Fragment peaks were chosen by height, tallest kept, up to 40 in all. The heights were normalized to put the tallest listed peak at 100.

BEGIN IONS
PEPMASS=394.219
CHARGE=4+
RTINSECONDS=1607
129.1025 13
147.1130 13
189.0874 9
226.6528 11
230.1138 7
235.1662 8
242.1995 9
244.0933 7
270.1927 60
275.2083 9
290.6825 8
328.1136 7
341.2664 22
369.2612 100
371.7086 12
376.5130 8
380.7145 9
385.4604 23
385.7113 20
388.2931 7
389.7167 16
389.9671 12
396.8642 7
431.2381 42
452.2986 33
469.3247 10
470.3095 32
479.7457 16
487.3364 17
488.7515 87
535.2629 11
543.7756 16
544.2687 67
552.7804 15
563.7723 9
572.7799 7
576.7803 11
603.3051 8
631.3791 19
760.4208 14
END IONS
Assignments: y1-H2O at 129.1025 | y1 at 147.1130 | b4-H2O 2+ at 226.6528 | internal-TQ at 230.1138 | a2 at 242.1995 | internal-QD at 244.0933 | b2 at 270.1927 | y2 at 275.2083 | b5-H2O 2+ at 290.6825 | a3 at 341.2664 | b3 at 369.2612 | y6-H2O 2+ at 371.7086 | y6 2+ at 380.7145 | y3 at 388.2931 | p-H2O 4+ at 389.7167 | p-NH3 4+ at 389.9671 | y7 2+ at 431.2381 | b4-H2O at 452.2986 | b4 at 470.3095 | y8-H2O 2+ at 479.7457 | y8 2+ at 488.7515 | y9-H2O 2+ at 543.7756 | y9-NH3 2+ at 544.2687 | y9 2+ at 552.7804 | y10 2+ at 603.3051 | y5 at 631.3791 | y6 at 760.4208
Putative peptide: RLVTQDTENELKK 99%
Modified residues: none; Explained intensity: 82%; Cleavages seen: 10 of 12; Residues the ladder does not order: R1-L2, N9-E10

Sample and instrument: Organism(s): Homo sapiens. The peptide ions were fragmented by HCD.